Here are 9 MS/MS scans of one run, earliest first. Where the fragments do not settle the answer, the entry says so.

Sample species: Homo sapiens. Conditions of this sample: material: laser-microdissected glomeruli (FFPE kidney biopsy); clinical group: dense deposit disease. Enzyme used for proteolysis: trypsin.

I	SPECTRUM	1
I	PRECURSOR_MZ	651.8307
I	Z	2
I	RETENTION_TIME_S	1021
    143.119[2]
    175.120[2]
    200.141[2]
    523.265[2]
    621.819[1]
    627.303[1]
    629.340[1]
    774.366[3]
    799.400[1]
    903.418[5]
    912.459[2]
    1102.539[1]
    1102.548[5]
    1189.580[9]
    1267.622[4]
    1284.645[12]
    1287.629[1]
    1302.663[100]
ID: LSGK[+14.0157]EFNHNSR [40%]
Fragment assignments: 175.120 y1+ | 523.265 y8++ | 627.303 y5+ | 774.366 y6+ | 903.418 y7+ | 1102.539 y9+ | 1189.580 y10+ | 1302.663 precursor+

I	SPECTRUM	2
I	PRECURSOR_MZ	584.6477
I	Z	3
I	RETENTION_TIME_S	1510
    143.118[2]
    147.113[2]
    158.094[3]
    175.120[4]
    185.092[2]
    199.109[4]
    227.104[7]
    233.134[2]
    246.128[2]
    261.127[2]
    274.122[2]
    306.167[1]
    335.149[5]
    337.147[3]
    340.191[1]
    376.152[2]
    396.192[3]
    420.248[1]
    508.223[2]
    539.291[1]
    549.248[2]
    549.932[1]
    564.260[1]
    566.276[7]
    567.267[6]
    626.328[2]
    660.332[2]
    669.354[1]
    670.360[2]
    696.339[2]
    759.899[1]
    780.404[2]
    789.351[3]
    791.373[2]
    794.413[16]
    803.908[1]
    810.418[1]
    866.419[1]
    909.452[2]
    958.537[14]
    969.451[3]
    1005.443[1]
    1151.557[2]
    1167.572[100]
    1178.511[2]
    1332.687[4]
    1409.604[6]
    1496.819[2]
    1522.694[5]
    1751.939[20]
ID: SPAPK[+14.0157]PSDLRPGDVSSK [30%]
Fragment assignments: 147.113 y1+ | 185.092 b2+ | 340.191 b7++ | 420.248 y4+ | 759.899 b15++ | 794.413 b8+ | 958.537 y9+ | 1332.687 b13+ | 1496.819 y14+ | 1751.939 precursor+

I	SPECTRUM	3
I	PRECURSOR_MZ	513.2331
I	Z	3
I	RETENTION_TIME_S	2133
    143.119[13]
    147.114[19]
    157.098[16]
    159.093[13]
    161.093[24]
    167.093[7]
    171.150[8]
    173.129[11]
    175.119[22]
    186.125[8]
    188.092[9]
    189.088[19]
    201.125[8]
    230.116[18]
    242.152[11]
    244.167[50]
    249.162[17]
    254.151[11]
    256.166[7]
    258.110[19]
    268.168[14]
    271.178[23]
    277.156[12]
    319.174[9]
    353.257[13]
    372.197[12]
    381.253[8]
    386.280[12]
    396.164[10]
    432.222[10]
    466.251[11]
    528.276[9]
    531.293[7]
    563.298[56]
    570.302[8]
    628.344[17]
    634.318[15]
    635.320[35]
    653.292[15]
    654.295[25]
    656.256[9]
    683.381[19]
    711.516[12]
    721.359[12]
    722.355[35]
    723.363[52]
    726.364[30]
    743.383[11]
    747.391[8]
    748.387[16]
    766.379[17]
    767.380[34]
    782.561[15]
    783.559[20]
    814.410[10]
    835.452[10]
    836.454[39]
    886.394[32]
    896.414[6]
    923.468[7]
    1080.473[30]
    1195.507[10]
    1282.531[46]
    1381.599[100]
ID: GVVSDH[+57.0215]C[+57.0215]YPFSGR [75%]
Fragment assignments: 157.098 b2+ | 175.119 y1+ | 256.166 b3+ | 319.174 y3+ | 563.298 y5+ | 726.364 y6+ | 886.394 y7+ | 1080.473 y8+ | 1195.507 y9+ | 1282.531 y10+ | 1381.599 y11+

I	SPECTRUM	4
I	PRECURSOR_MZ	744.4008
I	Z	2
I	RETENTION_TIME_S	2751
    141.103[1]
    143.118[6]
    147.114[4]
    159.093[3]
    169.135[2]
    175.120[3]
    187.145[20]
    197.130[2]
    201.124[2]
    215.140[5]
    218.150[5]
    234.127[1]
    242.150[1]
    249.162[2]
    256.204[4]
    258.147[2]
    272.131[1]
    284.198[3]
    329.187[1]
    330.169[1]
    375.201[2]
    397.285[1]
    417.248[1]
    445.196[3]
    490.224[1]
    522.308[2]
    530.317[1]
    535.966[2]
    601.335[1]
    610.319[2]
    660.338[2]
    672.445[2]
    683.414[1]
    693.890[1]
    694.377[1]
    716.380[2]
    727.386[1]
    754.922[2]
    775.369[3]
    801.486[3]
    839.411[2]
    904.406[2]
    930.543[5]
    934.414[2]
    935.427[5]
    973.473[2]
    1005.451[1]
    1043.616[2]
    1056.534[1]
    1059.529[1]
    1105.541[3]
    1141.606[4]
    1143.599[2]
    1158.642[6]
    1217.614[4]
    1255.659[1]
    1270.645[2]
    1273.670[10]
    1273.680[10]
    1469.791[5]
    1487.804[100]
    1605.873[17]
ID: TIDDLEEK[+14.0157]LAQAK [85%]
Order taken from the database: K8-L9, A10-Q11
Fragment assignments: 147.114 y1+ | 187.145 a2+ | 197.130 b2-H2O+ | 201.124 y2-NH3+ | 215.140 b2+ | 218.150 y2+ | 329.187 y3-NH3+ | 330.169 b3+ | 417.248 y4+ | 445.196 b4+ | 522.308 y9++ | 672.445 y6+ | 693.890 y12++ | 801.486 y7+ | 930.543 y8+ | 1043.616 y9+ | 1141.606 y10-NH3+ | 1158.642 y10+ | 1255.659 y11-H2O+ | 1270.645 b11+ | 1273.670 y11+ | 1487.804 precursor+

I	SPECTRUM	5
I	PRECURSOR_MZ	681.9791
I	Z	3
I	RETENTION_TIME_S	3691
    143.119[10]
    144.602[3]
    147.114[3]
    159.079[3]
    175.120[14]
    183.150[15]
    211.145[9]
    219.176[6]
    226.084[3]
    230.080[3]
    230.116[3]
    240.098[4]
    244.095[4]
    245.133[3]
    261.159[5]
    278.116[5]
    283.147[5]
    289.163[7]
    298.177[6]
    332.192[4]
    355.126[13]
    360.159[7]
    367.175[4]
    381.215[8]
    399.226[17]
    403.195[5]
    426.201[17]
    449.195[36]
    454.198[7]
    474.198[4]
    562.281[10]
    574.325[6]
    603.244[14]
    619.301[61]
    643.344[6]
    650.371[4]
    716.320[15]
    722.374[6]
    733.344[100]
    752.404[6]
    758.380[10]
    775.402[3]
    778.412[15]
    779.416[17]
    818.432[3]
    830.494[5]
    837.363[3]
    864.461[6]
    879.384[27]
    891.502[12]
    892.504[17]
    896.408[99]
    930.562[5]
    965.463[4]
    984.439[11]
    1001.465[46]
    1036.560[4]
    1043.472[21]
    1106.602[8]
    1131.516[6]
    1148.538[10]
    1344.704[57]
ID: PLSTPFDNEFYNGLC[+57.0215]NR [99%]
Order taken from the database: P1-L2, P5-F6, N8-E9
Fragment assignments: 175.120 y1+ | 183.150 a2+ | 211.145 b2+ | 226.084 int. NE-H2O | 230.080 int. DN | 244.095 int. NE | 278.116 int. YN | 289.163 y2+ | 298.177 b3+ | 360.159 int. PFD | 367.175 y6++ | 381.215 b4-H2O+ | 399.226 b4+ | 449.195 y3+ | 474.198 int. PFDN | 562.281 y4+ | 603.244 int. PFDNE | 619.301 y5+ | 643.344 b6+ | 716.320 y6-NH3+ | 733.344 y6+ | 758.380 b7+ | 879.384 y7-NH3+ | 896.408 y7+ | 984.439 b9-NH3+ | 1001.465 b9+ | 1043.472 y8+ | 1131.516 b10-NH3+ | 1148.538 b10+

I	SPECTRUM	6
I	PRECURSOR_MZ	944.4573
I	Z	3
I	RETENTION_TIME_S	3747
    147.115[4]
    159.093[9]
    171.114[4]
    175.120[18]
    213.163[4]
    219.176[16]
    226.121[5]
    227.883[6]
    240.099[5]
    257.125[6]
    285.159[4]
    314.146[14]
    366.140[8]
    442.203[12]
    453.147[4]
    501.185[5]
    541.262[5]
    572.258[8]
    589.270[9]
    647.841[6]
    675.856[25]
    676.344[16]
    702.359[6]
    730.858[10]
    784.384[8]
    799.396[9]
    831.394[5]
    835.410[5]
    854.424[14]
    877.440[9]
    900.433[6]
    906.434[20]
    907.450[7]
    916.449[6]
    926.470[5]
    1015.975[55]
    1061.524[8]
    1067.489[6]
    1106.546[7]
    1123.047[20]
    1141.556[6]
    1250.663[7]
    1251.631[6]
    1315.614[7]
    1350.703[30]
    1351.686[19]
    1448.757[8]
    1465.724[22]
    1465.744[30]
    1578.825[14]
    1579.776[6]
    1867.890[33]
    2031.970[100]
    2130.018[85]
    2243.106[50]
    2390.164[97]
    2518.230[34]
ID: ANQQFLVYC[+57.0215]EIDGSGNGWTVFQK[+14.0157]R [35%]
Fragment assignments: 159.093 W immonium | 175.120 y1+ | 257.125 int. QQ | 314.146 b3+ | 442.203 b4+ | 453.147 int. YC[+57.0215]E | 589.270 b5+ | 675.856 y12++ | 702.359 b6+ | 854.424 y15++ | 1015.975 y17++ | 1350.703 y12+ | 1465.724 y13+ | 1578.825 y14+ | 1867.890 y16+ | 2130.018 y18+ | 2243.106 y19+ | 2390.164 y20+ | 2518.230 y21+

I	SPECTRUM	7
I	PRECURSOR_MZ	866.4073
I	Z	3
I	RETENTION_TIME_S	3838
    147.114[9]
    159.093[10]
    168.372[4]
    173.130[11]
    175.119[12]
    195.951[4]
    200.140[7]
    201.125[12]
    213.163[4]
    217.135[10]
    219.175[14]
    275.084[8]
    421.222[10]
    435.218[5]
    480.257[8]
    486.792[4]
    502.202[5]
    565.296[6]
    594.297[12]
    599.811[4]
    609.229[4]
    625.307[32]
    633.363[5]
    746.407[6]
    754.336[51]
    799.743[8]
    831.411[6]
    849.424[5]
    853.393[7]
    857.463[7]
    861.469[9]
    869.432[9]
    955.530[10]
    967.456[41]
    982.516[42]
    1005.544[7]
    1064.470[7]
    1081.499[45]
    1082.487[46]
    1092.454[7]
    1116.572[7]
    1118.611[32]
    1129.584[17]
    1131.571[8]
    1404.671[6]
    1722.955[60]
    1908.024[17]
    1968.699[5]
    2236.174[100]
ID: K[+14.0157]FSTM[+15.9949]PFLFC[+57.0215]NINNVC[+57.0215]NFASR [85%]
Order taken from the database: K1-M5, P6-F7, C10-I12, F18-S20
Fragment assignments: 175.119 y1+ | 435.218 b7++ | 480.257 y4+ | 565.296 b9++ | 594.297 y5+ | 625.307 b5+ | 754.336 y6+ | 853.393 y7+ | 869.432 b7+ | 967.456 y8+ | 982.516 b8+ | 1064.470 y9-NH3+ | 1081.499 y9+ | 1129.584 b9+

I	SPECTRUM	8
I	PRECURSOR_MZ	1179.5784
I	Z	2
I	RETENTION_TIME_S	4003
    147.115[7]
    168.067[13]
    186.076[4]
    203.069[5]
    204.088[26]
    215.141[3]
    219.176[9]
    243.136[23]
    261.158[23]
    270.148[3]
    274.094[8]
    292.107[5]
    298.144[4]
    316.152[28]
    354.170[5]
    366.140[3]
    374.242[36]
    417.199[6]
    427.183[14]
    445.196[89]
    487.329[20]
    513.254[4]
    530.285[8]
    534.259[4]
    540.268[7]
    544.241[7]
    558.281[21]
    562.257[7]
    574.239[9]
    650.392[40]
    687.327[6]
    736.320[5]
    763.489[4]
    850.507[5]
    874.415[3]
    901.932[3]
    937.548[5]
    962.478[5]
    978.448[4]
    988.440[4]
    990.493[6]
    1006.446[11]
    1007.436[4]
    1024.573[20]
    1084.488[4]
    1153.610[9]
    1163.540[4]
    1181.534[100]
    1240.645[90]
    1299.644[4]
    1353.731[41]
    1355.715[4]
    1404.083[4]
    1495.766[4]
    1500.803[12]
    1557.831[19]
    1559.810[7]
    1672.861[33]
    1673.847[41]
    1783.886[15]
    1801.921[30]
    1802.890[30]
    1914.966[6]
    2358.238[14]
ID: SDIEIENGFISESSSIYILNK [90%]
Order taken from the database: S1-D2
Fragment assignments: 147.115 y1+ | 203.069 b2+ | 215.141 int. IE-CO | 243.136 int. IE | 261.158 y2+ | 298.144 b3-H2O+ | 316.152 b3+ | 374.242 y3+ | 417.199 a4+ | 427.183 b4-H2O+ | 445.196 b4+ | 487.329 y4+ | 530.285 a5+ | 540.268 b5-H2O+ | 558.281 b5+ | 650.392 y5+ | 687.327 b6+ | 763.489 y6+ | 850.507 y7+ | 937.548 y8+ | 988.440 b9-NH3+ | 1024.573 y9+ | 1153.610 y10+ | 1240.645 y11+ | 1353.731 y12+ | 1500.803 y13+ | 1557.831 y14+ | 1783.886 y16-NH3+

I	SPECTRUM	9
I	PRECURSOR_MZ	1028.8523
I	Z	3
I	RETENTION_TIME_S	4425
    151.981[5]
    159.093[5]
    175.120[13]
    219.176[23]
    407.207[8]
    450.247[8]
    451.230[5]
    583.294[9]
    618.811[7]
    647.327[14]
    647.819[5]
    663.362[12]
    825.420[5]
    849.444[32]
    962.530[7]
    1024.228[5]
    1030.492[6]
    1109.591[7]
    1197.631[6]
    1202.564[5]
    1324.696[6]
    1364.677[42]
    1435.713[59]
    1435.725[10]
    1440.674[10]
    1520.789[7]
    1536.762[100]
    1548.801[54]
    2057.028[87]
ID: SYRPGPGAGPGPAAGAALPDQSFLWNVFQR [90%]
Order taken from the database: S1-R3, P4-A13, P19-D20, Q21-S22, N26-V27, F28-Q29
Fragment assignments: 159.093 W immonium | 175.120 y1+ | 407.207 b3+ | 450.247 y3+ | 451.230 int. PGPAAG | 583.294 b13++ | 618.811 b14++ | 647.327 b15++ | 663.362 y5+ | 825.420 y13++ | 849.444 y6+ | 962.530 y7+ | 1109.591 y8+ | 1324.696 y10+ | 1364.677 b16+ | 1435.713 b17+ | 1536.762 y12+ | 1548.801 b18+